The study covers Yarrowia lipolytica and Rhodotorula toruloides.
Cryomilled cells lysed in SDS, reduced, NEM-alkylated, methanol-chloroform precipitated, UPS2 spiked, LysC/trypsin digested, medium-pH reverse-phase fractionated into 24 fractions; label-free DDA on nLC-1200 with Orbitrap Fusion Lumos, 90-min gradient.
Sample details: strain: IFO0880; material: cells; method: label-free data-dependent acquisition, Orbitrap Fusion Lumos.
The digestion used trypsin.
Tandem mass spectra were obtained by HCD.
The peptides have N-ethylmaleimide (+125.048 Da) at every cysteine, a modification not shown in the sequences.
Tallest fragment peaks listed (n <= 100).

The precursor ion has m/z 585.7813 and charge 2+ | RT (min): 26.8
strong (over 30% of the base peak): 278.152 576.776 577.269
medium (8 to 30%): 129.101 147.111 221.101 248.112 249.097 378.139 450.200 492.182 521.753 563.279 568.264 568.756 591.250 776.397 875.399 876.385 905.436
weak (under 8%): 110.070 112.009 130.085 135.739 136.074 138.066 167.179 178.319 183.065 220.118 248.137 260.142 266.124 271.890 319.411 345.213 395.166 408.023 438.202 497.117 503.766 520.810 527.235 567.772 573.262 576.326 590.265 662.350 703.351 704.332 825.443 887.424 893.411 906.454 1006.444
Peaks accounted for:
110.070: imm H
129.101: y1-H2O
130.085: y1-NH3
147.111: y1
248.112: b2-H2O
249.097: b2-NH3
260.142: y2-H2O
266.124: b2
278.152: y2
378.139: b3-NH3
395.166: b3
438.202: b8-H2O++
450.200: y4
492.182: b4-NH3
521.753: y9++
563.279: y5
576.776: p-H2O++
577.269: p-NH3++
590.265: b5-H2O
591.250: b5-NH3
662.350: y6
703.351: b6-H2O
704.332: b6-NH3
776.397: y7
875.399: b8-H2O
876.385: b8-NH3
887.424: y8-H2O
893.411: b8
905.436: y8
1006.444: b9-H2O
Candidate peptides:
  QHENVIGDMK, 0.99
Modifications: none
Calculated mass: 1169.5499 Da
Error: -1.6 ppm
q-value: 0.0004
Residues the ladder does not order: G7-D8